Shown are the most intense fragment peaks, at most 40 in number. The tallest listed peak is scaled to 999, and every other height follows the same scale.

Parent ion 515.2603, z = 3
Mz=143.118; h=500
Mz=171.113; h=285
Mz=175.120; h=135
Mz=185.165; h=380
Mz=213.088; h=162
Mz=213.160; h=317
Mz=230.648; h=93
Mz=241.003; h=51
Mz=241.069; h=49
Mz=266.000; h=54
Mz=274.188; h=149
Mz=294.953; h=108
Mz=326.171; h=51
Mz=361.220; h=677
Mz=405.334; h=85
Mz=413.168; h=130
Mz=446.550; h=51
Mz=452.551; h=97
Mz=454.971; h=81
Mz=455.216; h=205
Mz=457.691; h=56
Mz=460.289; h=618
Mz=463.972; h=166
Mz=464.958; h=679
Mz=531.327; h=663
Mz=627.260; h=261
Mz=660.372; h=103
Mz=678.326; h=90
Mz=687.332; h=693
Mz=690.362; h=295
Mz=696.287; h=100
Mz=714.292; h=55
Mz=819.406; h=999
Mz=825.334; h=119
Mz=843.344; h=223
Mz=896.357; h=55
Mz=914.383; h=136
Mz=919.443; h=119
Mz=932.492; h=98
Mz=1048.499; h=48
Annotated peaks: y1 = 175.120, y2 = 274.188, y3 = 361.220, y4 = 460.289, y4++ = 230.648, y5 = 531.327, y6 = 660.372, y9 = 919.443, y10 = 1048.499, y13++ = 687.332, b2 = 171.113, y13-H2O++ = 678.326, a2 = 143.118, PD internal = 213.088, PDI internal = 326.171, PDIQ[Deamidated] internal = 455.216, PDIQ[Deamidated]GD internal = 627.260
Top candidate: AVPDIQ[Deamidated]GDSEAVSVR
Estimated confidence: near certain
Other candidates: none
Chemical formula: C64H106N18O26
Mass error: +4.2 ppm
Bond coverage: 9 of 14
Protein match: cAMP-dependent protein kinase inhibitor gamma (PKIG, Q9Y2B9)
Taxon: Homo sapiens
Measured neutral mass: 1542.759 Da

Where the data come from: organism=Homo sapiens. Ion dissociation was performed by HCD.